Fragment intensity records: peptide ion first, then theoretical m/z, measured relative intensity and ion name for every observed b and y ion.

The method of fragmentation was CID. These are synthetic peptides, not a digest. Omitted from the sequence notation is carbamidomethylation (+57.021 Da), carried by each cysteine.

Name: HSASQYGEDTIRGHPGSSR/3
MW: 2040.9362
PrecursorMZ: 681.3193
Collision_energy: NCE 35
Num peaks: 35
225.098 7 b2
262.151 1 y2
296.135 2 b3
349.183 2 y3
383.167 2 b4
406.204 1 y4
427.223 2 y8^2+
430.680 1 b8^2+
483.765 1 y9^2+
488.194 2 b9^2+
503.257 13 y5
511.226 3 b5
534.289 54 y10^2+
591.802 11 y11^2+
595.260 2 b11^2+
640.316 4 y6
656.324 5 y12^2+
674.289 7 b6
684.834 1 y13^2+
697.338 7 y7
701.821 2 b13^2+
731.311 1 b7
766.366 10 y14^2+
770.350 5 b14^2+
830.395 7 y15^2+
847.388 2 b16^2+
860.353 4 b8
873.911 36 y16^2+
890.904 5 b17^2+
909.430 100 y17^2+
934.420 5 b18^2+
952.946 92 y18^2+
975.380 6 b9
1067.570 1 y10
1189.512 1 b11

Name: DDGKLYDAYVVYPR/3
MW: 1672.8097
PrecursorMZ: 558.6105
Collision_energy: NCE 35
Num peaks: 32
175.119 3 y1
231.061 1 b2
267.655 2 y4^2+
272.172 9 y2
288.083 3 b3
317.190 15 y5^2+
398.721 15 y6^2+
416.178 9 b4
434.240 2 y7^2+
435.235 77 y3
439.698 8 b8^2+
491.753 4 y8^2+
521.230 34 b9^2+
529.262 5 b5
534.303 100 y4
570.764 44 b10^2+
573.285 3 y9^2+
620.298 68 b11^2+
629.827 3 y10^2+
633.372 25 y5
692.325 6 b6
693.874 4 y11^2+
701.830 11 b12^2+
722.385 5 y12^2+
750.356 2 b13^2+
779.899 4 y13^2+
796.435 4 y6
807.352 3 b7
878.389 16 b8
1041.452 35 b9
1140.521 10 b10
1239.589 1 b11

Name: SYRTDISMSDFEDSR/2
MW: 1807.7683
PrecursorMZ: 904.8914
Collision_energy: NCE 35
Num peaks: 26
262.151 18 y2
377.178 5 y3
407.204 4 b3
508.251 2 b4
593.756 2 y10^2+
623.278 45 b5
653.289 57 y5
701.793 2 y12^2+
736.362 8 b6
768.316 4 y6
779.844 1 y13^2+
823.394 8 b7
855.348 6 y7
861.375 6 y14^2+
954.435 4 b8
986.388 6 y8
1041.467 4 b9
1073.420 17 y9
1156.494 79 b10
1186.505 45 y10
1301.531 5 y11
1303.562 3 b11
1402.579 8 y12
1432.605 9 b12
1547.632 100 b13
1634.664 2 b14

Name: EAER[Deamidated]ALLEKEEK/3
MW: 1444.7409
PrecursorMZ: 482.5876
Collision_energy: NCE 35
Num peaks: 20
147.113 3 y1
201.087 2 b2
244.111 1 b4^2+
267.150 5 y4^2+
276.155 32 y2
330.130 2 b3
331.671 10 y5^2+
388.213 96 y6^2+
405.198 6 y3
444.755 100 y7^2+
480.274 67 y8^2+
533.293 6 y4
558.817 41 y9^2+
585.804 12 b10^2+
623.338 20 y10^2+
650.325 2 b11^2+
658.856 2 y11^2+
662.336 13 y5
671.336 1 b6
775.420 21 y6

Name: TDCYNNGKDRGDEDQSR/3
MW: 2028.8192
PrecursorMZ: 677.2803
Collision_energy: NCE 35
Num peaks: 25
217.082 5 b2
377.113 12 b3
390.210 54 y3
481.718 41 y8^2+
505.237 10 y4
539.231 20 y9^2+
540.176 2 b4
603.279 7 y10^2+
612.757 12 b10^2+
631.790 27 y11^2+
634.279 32 y5
641.267 12 b11^2+
654.219 5 b5
688.811 17 y12^2+
698.781 24 b12^2+
745.833 81 y13^2+
749.306 2 y6
763.302 2 b13^2+
806.328 7 y7
820.816 44 b14^2+
827.364 63 y14^2+
907.380 100 y15^2+
962.429 2 y8
964.893 17 y16^2+
1068.405 7 b9

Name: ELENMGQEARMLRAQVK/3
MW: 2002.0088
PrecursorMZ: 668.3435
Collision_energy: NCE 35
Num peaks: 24
243.134 4 b2
246.181 1 y2
372.177 2 b3
374.240 5 y3
423.255 2 y7^2+
445.277 2 y4
486.219 3 b4
536.824 15 y9^2+
601.378 24 y5
617.260 5 b5
645.284 2 b11^2+
665.375 1 y11^2+
693.885 53 y12^2+
701.826 52 b12^2+
759.406 36 y13^2+
779.877 1 b13^2+
815.395 47 b14^2+
816.427 86 y14^2+
845.503 1 y7
879.425 3 b15^2+
880.948 100 y15^2+
928.959 27 b16^2+
937.490 2 y16^2+
1072.641 1 y9

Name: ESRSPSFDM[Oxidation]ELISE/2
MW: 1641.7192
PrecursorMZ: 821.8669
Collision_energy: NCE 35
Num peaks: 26
235.092 6 y2
348.177 6 y3
373.183 9 b3
396.188 1 b7^2+
453.701 1 b8^2+
460.215 9 b4
461.261 2 y4
527.219 3 b9^2+
590.303 4 y5
644.300 3 b6
648.282 18 b11^2+
704.824 100 b12^2+
713.830 6 y12^2+
737.339 5 y6
748.340 25 b13^2+
757.346 18 y13^2+
791.368 26 b7
852.366 2 y7
906.395 2 b8
999.434 3 y8
1053.431 3 b9
1182.473 3 b10
1183.519 7 y10
1270.551 5 y11
1295.557 14 b11
1408.641 16 b12

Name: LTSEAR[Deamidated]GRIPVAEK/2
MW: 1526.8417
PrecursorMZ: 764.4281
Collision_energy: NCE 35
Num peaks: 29
276.155 6 y2
347.193 22 y3
431.214 4 b4
446.261 3 y4
502.251 12 b5
513.806 1 y9^2+
541.801 2 b10^2+
543.314 75 y5
549.325 13 y10^2+
591.336 2 b11^2+
613.846 5 y11^2+
626.854 6 b12^2+
656.398 13 y6
657.362 30 y12^2+
659.336 3 b6
691.375 10 b13^2+
707.886 8 y13^2+
716.357 5 b7
812.499 7 y7
869.520 100 y8
872.458 16 b8
985.543 85 b9
1026.605 8 y9
1082.595 2 b10
1097.643 8 y10
1181.664 29 b11
1252.701 24 b12
1313.717 3 y12
1381.743 22 b13

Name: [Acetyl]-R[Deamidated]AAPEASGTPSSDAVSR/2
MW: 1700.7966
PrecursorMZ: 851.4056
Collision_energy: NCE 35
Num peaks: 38
262.151 3 y2
271.140 10 b2
342.177 22 b3
361.219 2 y3
409.704 1 y8^2+
432.257 5 y4
439.230 1 b4
460.228 2 y9^2+
532.254 2 y11^2+
547.283 5 y5
568.273 6 b5
578.267 3 b12^2+
632.294 4 y13^2+
634.315 1 y6
639.310 12 b6
671.299 2 b14^2+
680.821 59 y14^2+
716.339 27 y15^2+
721.348 3 y7
726.342 10 b7
751.858 44 y16^2+
764.350 3 b16^2+
783.363 8 b8
818.400 100 y8
884.411 19 b9
919.448 15 y9
976.469 26 y10
981.464 2 b10
1063.501 24 y11
1068.496 3 b11
1134.539 10 y12
1263.581 1 y13
1341.592 2 b14
1360.634 56 y14
1431.671 4 y15
1440.660 11 b15
1502.708 10 y16
1527.692 2 b16

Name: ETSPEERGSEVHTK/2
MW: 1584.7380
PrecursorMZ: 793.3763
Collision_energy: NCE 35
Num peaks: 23
248.160 11 y2
385.219 20 y3
484.288 38 y4
551.736 2 b10^2+
586.289 8 y10^2+
601.270 8 b11^2+
613.330 3 y5
634.815 47 y11^2+
669.800 45 b12^2+
673.268 6 b6
700.362 8 y6
720.323 100 b13^2+
728.855 74 y13^2+
757.384 42 y7
829.369 17 b7
913.485 19 y8
973.422 2 b9
1042.528 14 y9
1102.465 61 b10
1171.570 5 y10
1201.533 59 b11
1268.623 7 y11
1338.592 28 b12

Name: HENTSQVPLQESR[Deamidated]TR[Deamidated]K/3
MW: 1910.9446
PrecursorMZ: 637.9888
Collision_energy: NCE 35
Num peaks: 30
267.109 3 b2
304.198 2 y2
349.149 6 b6^2+
381.152 1 b3
389.706 2 y6^2+
398.683 28 b7^2+
405.246 7 y3
447.209 13 b8^2+
453.736 3 y7^2+
482.199 2 b4
503.751 6 b9^2+
558.804 52 y9^2+
562.331 3 y4
567.781 6 b10^2+
569.231 3 b5
608.338 6 y10^2+
632.302 3 b11^2+
649.363 8 y5
675.818 4 b12^2+
697.290 33 b6
754.360 4 b13^2+
778.405 11 y6
796.358 100 b7
804.884 5 b14^2+
883.427 14 b15^2+
906.464 7 y7
1006.495 5 b9
1019.548 2 y8
1116.601 14 y9
1134.554 1 b10

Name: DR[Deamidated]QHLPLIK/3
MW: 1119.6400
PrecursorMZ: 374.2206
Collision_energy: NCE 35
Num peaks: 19
147.113 7 y1
235.670 29 y4^2+
260.197 6 y2
269.622 8 b4^2+
273.119 8 b2
292.213 16 y5^2+
326.164 42 b5^2+
360.742 17 y6^2+
373.281 1 y3
401.178 1 b3
424.771 100 y7^2+
431.233 4 b7^2+
470.334 90 y4
487.775 4 b8^2+
503.314 2 y8^2+
538.237 19 b4
583.418 6 y5
651.321 3 b5
861.458 2 b7

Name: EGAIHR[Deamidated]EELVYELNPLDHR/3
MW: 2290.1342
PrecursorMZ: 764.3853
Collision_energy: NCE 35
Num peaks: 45
258.108 5 b3
312.178 34 y2
319.174 9 y5^2+
371.193 4 b4
376.196 7 y6^2+
427.205 4 y3
432.738 14 y7^2+
462.215 4 b8^2+
497.259 6 y8^2+
508.251 8 b5
518.757 9 b9^2+
540.289 6 y4
568.291 10 b10^2+
578.791 29 y9^2+
628.325 11 y10^2+
637.342 100 y5
649.822 9 b11^2+
665.337 3 b6
684.867 7 y11^2+
714.344 26 b12^2+
749.388 20 y12^2+
751.385 82 y6
770.886 3 b13^2+
794.379 4 b7
813.910 49 y13^2+
827.907 10 b14^2+
864.469 25 y7
876.434 3 b15^2+
892.452 34 y14^2+
923.422 9 b8
932.976 1 b16^2+
960.982 48 y15^2+
990.489 3 b17^2+
993.511 21 y8
1017.524 11 y16^2+
1036.506 11 b9
1053.042 2 y17^2+
1059.019 4 b18^2+
1081.553 2 y18^2+
1135.574 17 b10
1156.575 17 y9
1255.643 4 y10
1298.638 2 b11
1427.680 2 b12
1626.812 1 y13